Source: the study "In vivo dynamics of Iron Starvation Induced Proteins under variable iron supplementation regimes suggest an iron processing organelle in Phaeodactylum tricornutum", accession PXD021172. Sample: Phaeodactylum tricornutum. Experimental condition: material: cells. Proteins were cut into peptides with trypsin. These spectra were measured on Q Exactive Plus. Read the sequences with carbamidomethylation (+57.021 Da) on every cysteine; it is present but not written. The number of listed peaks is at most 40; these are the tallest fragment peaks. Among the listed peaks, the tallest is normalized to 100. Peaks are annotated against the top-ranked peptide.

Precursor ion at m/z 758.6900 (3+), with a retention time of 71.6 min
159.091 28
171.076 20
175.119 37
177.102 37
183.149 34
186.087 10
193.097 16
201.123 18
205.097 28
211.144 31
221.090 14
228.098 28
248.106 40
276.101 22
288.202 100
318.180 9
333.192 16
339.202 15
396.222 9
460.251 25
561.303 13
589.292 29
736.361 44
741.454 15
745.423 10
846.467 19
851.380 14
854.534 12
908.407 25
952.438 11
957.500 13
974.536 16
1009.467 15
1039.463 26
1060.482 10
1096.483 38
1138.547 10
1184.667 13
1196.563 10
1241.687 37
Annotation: none made
Proposed peptides: no reliable match